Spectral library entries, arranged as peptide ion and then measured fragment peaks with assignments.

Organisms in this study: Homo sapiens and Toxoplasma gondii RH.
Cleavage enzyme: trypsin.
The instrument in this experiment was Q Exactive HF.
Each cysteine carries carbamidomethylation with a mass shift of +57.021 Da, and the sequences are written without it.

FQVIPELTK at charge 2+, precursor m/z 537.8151
BEGIN PEAKS
(110.072,3%)
(120.081,7%) <F immonium>
(129.103,3%) <y1-H2O>
(136.076,2%)
(147.113,2%) <y1>
(165.103,2%)
(173.129,2%)
(175.120,4%)
(183.150,2%)
(201.124,2%)
(211.144,1%)
(223.156,3%)
(235.121,1%)
(251.150,4%)
(259.111,1%) <b2-NH3>
(276.135,5%) <b2>
(288.204,3%)
(332.160,1%)
(340.188,4%)
(348.164,2%)
(361.246,2%) <y3>
(366.178,6%)
(375.203,1%) <b3>
(381.218,1%)
(409.211,1%)
(424.192,1%)
(441.235,2%)
(451.269,2%)
(473.248,12%)
(477.287,4%)
(479.265,7%)
(502.221,2%)
(520.289,9%)
(522.293,2%)
(524.248,1%)
(548.287,5%)
(551.324,2%)
(566.300,4%)
(569.334,2%) <y5-H2O>
(576.313,2%)
(587.342,28%) <y5>
(613.367,1%)
(617.320,1%)
(639.273,14%)
(645.304,2%)
(663.312,8%)
(681.321,52%)
(685.404,2%)
(687.402,4%)
(700.428,7%) <y6>
(706.357,3%)
(724.367,20%)
(734.349,14%)
(752.360,100%)
(776.445,4%)
(788.479,2%)
(799.499,9%) <y7>
(821.427,3%)
(849.412,7%)
(875.509,7%)
(910.528,7%) <y8-NH3>
(934.508,9%)
(945.510,5%)
(962.507,12%)
END PEAKS
Match confidence: near certain

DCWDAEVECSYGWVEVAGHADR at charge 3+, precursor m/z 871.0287
BEGIN PEAKS
(120.081,3%)
(136.076,3%) <Y immonium>
(159.092,5%) <W immonium>
(175.120,4%) <y1>
(211.324,3%)
(276.066,10%) <b2>
(297.156,3%)
(361.184,3%) <y3>
(371.135,2%)
(373.147,3%)
(415.184,3%) <internal DAEV>
(435.188,7%)
(462.141,3%) <b3>
(498.240,3%) <y4>
(520.284,3%)
(555.264,21%) <y5>
(577.177,3%) <b4>
(582.276,4%)
(603.291,3%)
(626.302,27%) <y6>
(648.207,3%) <b5>
(670.327,3%)
(681.334,6%)
(706.394,5%)
(710.309,3%)
(716.317,4%)
(720.404,6%)
(725.371,26%) <y7>
(752.315,7%)
(781.352,28%)
(785.312,5%)
(792.418,7%)
(800.370,4%)
(821.410,4%)
(826.486,7%)
(836.392,10%)
(838.400,4%)
(843.411,4%)
(854.414,62%) <y8>
(856.797,5%)
(862.449,5%)
(880.417,13%)
(891.483,6%)
(899.383,21%)
(953.481,58%) <y9>
(965.513,6%)
(977.446,6%)
(1012.458,20%)
(1023.492,7%)
(1034.492,20%)
(1047.535,7%)
(1085.592,12%)
(1105.527,11%)
(1132.519,8%)
(1139.551,50%) <y10>
(1196.581,100%) <y11>
(1269.568,29%)
(1306.661,9%)
(1356.595,53%)
(1359.648,27%) <y12>
(1410.634,12%)
(1446.679,35%) <y13>
(1469.692,16%)
(1606.694,36%)
END PEAKS
Match confidence: near certain

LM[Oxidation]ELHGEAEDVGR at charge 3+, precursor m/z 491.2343
BEGIN PEAKS
(110.072,4%) <H immonium>
(129.103,3%)
(136.076,1%)
(158.093,1%) <y1-NH3>
(169.134,2%)
(175.120,4%) <y1>
(180.102,5%)
(197.129,2%) <b2-CH4SO>
(226.120,1%)
(232.141,3%) <y2>
(251.151,2%) <internal LH>
(274.664,2%)
(277.086,2%) <internal M[Oxidation]E>
(288.661,1%)
(317.172,1%)
(326.171,1%) <b3-CH4SO>
(331.209,19%) <y3>
(357.208,3%)
(362.183,2%) <internal ELH-H2O>
(367.694,1%)
(380.195,3%) <internal ELH>
(381.693,2%)
(390.171,6%) <b3>
(435.235,1%)
(437.214,2%) <internal ELHG>
(446.236,12%) <y4>
(463.229,1%)
(476.220,3%) <y9-H2O(2+)>
(485.225,25%) <y9(2+)>
(500.231,2%)
(520.253,2%)
(524.248,4%)
(527.231,1%) <internal M[Oxidation]ELH>
(541.766,5%) <y10(2+)>
(548.250,2%)
(557.270,2%) <y5-H2O>
(563.290,2%)
(566.257,2%)
(575.279,11%) <y5>
(587.799,4%)
(597.282,3%) <y11-H2O(2+)>
(610.296,2%)
(619.297,1%)
(628.310,3%) <y6-H2O>
(637.310,1%)
(639.232,2%)
(646.316,27%) <y6>
(647.808,13%) <y12-CH4SO(2+)>
(661.802,2%)
(679.806,11%) <y12(2+)>
(704.351,1%)
(713.295,3%)
(720.332,1%)
(728.393,4%)
(741.397,1%)
(758.380,7%)
(775.360,15%) <y7>
(796.354,2%)
(814.366,8%) <y8-H2O>
(832.382,100%) <y8>
(863.354,2%)
(887.436,3%)
(969.439,37%) <y9>
(1082.523,7%) <y10>
END PEAKS
Match confidence: near certain

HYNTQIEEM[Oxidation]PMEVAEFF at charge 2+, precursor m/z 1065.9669
BEGIN PEAKS
(120.081,3%) <F immonium>
(201.094,3%)
(229.100,2%) <internal PM>
(277.105,2%)
(300.155,2%) <internal EVA>
(301.129,2%) <b2>
(313.155,5%) <y2>
(358.143,12%) <internal PME>
(388.116,2%) <internal EEM[Oxidation]-H2O>
(397.164,1%) <b3-H2O>
(406.128,2%) <internal EEM[Oxidation]>
(429.199,1%) <internal EVAE>
(457.212,5%) <internal PMEV>
(490.237,1%)
(498.210,1%) <b4-H2O>
(500.256,1%)
(505.180,2%) <internal EM[Oxidation]PM>
(508.230,3%) <b8(2+)>
(528.250,3%) <internal PMEVA>
(535.263,1%)
(572.738,2%) <b9-H2O(2+)>
(581.745,8%) <b9(2+)>
(626.271,4%) <b5-H2O>
(630.272,3%) <b10(2+)>
(644.278,13%) <b5>
(657.298,6%)
(674.355,2%)
(712.354,1%)
(715.323,1%)
(728.318,4%)
(729.373,6%) <a6>
(740.343,3%) <b6-NH3>
(757.364,26%) <b6>
(763.420,2%)
(777.386,2%)
(790.904,3%)
(797.372,2%)
(803.391,6%)
(814.384,2%)
(857.912,4%)
(861.365,1%)
(869.399,4%)
(876.355,2%)
(886.409,20%) <b7>
(890.473,2%)
(910.473,3%)
(916.482,2%)
(969.434,7%) <y8>
(980.402,2%)
(987.508,6%)
(997.445,9%) <b8-H2O>
(1002.483,7%)
(1015.450,42%) <b8>
(1023.563,4%)
(1070.496,9%)
(1080.467,8%)
(1098.488,29%) <b9-CH4SO>
(1113.541,4%)
(1115.578,10%)
(1134.509,5%)
(1144.473,15%) <b9-H2O>
(1162.486,100%) <b9>
(1412.749,68%)
(1519.615,11%) <b12>
END PEAKS
Match confidence: near certain